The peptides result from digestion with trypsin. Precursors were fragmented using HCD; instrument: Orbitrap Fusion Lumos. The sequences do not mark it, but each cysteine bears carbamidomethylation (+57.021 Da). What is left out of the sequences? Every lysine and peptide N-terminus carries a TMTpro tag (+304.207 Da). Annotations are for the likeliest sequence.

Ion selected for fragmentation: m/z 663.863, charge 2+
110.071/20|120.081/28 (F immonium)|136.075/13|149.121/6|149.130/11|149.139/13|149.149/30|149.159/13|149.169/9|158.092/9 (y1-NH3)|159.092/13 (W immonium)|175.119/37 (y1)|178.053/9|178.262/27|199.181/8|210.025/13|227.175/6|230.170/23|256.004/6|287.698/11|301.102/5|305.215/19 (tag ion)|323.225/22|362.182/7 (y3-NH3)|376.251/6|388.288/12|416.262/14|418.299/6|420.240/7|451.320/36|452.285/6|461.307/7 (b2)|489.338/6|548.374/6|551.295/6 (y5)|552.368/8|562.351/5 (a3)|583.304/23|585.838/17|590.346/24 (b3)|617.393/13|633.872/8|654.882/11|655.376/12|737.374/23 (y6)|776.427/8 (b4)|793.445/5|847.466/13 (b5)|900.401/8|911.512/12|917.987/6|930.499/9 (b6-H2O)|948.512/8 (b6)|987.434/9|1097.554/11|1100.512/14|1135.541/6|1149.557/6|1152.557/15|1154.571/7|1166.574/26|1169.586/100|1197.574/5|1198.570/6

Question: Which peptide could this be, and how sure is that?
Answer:
* GVEWATFGR (confidence 0.99)

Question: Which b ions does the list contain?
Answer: b2, b3, b4, b5 and b6.